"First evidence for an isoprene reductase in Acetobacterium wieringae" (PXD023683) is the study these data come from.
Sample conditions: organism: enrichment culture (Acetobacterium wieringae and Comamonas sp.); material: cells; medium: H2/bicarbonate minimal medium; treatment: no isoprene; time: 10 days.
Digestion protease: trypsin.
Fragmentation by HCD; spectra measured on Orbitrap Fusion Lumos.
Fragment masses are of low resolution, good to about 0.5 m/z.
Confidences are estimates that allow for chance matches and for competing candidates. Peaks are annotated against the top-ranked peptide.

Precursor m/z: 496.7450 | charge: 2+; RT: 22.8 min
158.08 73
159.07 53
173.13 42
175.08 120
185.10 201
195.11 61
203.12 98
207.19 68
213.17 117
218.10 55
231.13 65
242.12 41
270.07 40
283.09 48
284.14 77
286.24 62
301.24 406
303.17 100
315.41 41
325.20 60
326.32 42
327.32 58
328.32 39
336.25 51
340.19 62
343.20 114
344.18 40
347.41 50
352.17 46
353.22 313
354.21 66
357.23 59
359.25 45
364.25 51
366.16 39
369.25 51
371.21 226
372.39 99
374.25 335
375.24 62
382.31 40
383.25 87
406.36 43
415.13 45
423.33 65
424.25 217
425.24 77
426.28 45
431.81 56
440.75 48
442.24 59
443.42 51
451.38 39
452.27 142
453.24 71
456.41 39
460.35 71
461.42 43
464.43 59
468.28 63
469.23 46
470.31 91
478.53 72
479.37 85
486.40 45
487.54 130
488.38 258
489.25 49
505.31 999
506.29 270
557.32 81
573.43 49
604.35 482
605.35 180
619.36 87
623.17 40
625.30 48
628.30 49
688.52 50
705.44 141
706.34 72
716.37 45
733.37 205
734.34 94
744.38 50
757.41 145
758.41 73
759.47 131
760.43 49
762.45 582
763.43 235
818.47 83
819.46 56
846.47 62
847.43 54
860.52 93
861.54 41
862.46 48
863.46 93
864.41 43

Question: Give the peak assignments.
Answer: 175.08: y1 +R; 303.17: y2 +Q; 374.25: y3 +A; 505.31: y4 +M; 604.35: y5 +V; 705.44: y6 +T; 353.22: y6²⁺; 762.45: y7 +G; 863.46: y8 +T; 231.13: b2 +ET; 619.36: b6; 818.47: b8 +AQ; 357.23: y3-NH3; 744.38: y7-H2O; 846.47: y8-NH3; 213.17: b2-H2O; 270.07: b3-H2O; 371.21: b4-H2O; 470.31: b5-H2O; 203.12: a2; 375.24: y3 iso1; 506.29: y4 iso1; 605.35: y5 iso1; 706.34: y6 iso1; 763.43: y7 iso1; 819.46: b8 iso1; 864.41: y8 iso1

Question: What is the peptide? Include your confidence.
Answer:
#1 ETGTVMAQR | confident, 99%

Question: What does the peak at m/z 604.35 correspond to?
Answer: The ion y5 accounts for m/z 604.35: the last 5 residues (VMAQR), charge 1+.

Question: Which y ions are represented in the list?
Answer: y1, y2, y3, y4, y5, y6, y7 and y8.

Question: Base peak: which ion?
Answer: At m/z 505.31: y4, corresponding to the last 4 residues (MAQR), charge 1+.

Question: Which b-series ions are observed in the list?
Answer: b2, b6 and b8.